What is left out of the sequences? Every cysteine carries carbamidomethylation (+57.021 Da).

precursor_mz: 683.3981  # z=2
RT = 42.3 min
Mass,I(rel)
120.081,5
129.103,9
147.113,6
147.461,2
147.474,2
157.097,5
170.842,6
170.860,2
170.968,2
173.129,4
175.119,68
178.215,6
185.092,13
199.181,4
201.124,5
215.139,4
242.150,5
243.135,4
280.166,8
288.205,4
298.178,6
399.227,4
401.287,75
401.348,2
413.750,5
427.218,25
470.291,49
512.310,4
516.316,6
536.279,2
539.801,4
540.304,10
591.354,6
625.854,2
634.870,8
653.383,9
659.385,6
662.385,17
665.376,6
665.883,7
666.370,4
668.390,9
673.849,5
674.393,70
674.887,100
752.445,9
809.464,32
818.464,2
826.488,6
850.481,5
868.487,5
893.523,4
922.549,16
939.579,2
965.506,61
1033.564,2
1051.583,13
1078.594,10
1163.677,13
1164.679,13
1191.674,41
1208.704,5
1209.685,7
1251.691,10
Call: PSLELGPRDLIR, probability 0.99
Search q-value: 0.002; Observed mass: 1364.782 Da; Specificity: one end was not made by the enzyme
Peak annotations:
- 157.10: a2
- 173.13: int SL-CO
- 175.12: y1
- 185.09: b2
- 201.12: int SL
- 215.14: int LE-CO
- 243.14: int LE
- 280.17: b3-H2O
- 288.21: y2
- 298.18: b3
- 399.23: a4
- 401.29: y3
- 413.75: y7^2
- 427.22: b4
- 470.29: y8^2
- 512.31: a5
- 516.32: y4
- 539.80: b10^2
- 540.30: b5
- 591.35: y10^2
- 634.87: y11^2
- 674.39: prec-H2O^2
- 674.89: prec-NH3^2
- 752.45: y6-NH3
- 809.46: y7-NH3
- 826.49: y7
- 850.48: b8
- 922.55: y8-NH3
- 939.58: y8
- 965.51: b9
- 1051.58: y9-NH3
- 1078.59: b10
- 1163.68: a11
- 1164.68: y10-NH3
- 1191.67: b11

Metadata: Experimental condition: run type: standard; material: synthetic tryptic peptide pool. Tandem mass spectra were obtained on Orbitrap Fusion ETD by means of HCD fragmentation. Origin: chemical peptide synthesis.